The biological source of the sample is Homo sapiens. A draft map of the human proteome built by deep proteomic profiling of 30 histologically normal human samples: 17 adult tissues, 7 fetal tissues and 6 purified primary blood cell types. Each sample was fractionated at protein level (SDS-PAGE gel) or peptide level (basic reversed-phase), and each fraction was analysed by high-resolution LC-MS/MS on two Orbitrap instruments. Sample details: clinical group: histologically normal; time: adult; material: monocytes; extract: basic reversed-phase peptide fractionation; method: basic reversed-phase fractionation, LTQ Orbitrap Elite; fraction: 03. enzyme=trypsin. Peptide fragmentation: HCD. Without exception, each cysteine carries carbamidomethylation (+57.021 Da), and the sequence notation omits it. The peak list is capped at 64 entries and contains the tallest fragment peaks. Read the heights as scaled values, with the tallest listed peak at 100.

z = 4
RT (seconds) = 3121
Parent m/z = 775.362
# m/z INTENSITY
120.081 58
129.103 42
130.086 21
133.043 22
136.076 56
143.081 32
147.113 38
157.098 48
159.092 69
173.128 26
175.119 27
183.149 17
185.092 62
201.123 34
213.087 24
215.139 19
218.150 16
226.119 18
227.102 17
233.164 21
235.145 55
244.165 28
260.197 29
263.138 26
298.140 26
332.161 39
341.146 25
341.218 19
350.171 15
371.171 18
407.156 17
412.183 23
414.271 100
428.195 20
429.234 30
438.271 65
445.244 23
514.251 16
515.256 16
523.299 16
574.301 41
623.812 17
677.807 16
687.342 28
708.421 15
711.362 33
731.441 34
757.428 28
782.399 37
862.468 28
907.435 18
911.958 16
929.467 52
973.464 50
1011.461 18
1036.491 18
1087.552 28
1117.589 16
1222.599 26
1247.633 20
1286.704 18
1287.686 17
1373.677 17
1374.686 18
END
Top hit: SPWGCVGHGALYHSQSPEAFFAHCPGIK with an M+1 precursor
ID confidence: highly likely, 90%
Theoretical neutral mass: 3096.4123 Da | Share of listed intensity explained: 47% | Species: Homo sapiens | Precursor neutral mass: 3097.419 Da (M+1 peak)
Assigned peaks: imm(F) (120.081); y1-H2O (129.103); y1-NH3 (130.086); imm(C(cam)) (133.043); imm(Y) (136.076); y1 (147.113); a2 (157.098); imm(W) (159.092); b2 (185.092); internal PE (227.102); y2 (260.197); internal PEA (298.140); b3 (371.171); y4 (414.271); b4 (428.195); y5 (574.301); y12^2 (687.342); y6 (711.362); y7 (782.399); y8 (929.467); b19^2 (1011.461); y18-NH3^2 (1036.491); y12 (1373.677); y12 M+1 (1374.686)